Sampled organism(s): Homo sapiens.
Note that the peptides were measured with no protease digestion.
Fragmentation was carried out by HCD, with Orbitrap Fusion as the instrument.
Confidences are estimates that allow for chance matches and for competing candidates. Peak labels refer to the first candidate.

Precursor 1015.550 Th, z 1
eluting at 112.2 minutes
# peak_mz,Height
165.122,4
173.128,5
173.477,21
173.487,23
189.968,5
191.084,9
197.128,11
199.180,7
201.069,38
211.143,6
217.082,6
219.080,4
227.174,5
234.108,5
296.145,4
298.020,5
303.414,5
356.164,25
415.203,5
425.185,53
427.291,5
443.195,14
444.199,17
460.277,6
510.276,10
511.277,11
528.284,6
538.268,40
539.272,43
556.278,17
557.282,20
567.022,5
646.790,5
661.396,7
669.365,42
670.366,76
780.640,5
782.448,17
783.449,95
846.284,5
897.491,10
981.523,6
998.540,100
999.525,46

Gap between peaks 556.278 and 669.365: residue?
Spacing 113.087 -> leucine or isoleucine (L/I), residue mass 113.084.

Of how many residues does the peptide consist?
The peptide has 9 residues.

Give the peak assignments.
197.128 a2, 234.108 y2, 356.164 b3, 415.203 a4, 425.185 b4-H2O, 427.291 SLII internal, 443.195 b4, 460.277 y4, 528.284 a5, 538.268 b5-H2O, 556.278 b5, 669.365 b6, 782.448 b7

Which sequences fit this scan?
[-17.0265]-QLMSLIINT - 0.99

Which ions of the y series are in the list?
y2 and y4.